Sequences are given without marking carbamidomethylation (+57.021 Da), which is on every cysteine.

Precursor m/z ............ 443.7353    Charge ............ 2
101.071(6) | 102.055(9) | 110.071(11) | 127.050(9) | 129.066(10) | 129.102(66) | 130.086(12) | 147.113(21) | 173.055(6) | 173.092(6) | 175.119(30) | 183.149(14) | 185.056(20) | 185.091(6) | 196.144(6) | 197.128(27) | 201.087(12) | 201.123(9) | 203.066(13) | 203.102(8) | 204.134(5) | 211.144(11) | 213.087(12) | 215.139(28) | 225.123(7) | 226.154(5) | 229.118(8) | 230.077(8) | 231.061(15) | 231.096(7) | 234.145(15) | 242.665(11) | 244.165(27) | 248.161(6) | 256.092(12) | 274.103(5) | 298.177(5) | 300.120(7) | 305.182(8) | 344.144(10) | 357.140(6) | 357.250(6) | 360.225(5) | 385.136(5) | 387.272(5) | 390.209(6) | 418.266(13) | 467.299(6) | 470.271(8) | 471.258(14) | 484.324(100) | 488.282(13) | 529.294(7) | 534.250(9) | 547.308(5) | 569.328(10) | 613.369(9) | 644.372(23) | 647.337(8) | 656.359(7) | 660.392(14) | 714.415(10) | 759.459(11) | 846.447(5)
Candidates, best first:
1. GDTEPLVR: confident
Chemical formula: C37H63N11O14
Precursor mass error: +0.5 ppm
Bonds covered: 5 of 7
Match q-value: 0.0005
Protein: Midasin (MDN1, Q9NU22)
Protein positions: 866-873
Precursor neutral mass: 885.456 Da
Stretches of unproven order: G1-D2, L6-V7
Ion assignments: 102.055 immonium E | 173.055 b2 | 175.119 y1 | 242.665 y4^2 | 256.092 b3-18 | 274.103 b3 | 385.136 b4-18 | 387.272 y3 | 467.299 y4-17 | 484.324 y4 | 613.369 y5 | 714.415 y6
Apparently also in the isolation window: KVLELTGK (2+, m/z 444.28): 147.113 y1 | 204.134 y2 | 305.182 y3 | 418.266 y4 | 547.308 y5 | 660.392 y6 | 759.459 y7

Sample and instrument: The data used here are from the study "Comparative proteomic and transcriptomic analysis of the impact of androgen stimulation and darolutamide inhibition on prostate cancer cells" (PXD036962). organism=Homo sapiens. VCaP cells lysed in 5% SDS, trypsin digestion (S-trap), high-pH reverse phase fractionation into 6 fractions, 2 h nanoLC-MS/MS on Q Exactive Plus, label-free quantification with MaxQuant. The sample: strain: VCaP; material: prostate cancer cell line. Protein cleavage by trypsin. Recorded with HCD fragmentation (instrument: Q Exactive Plus).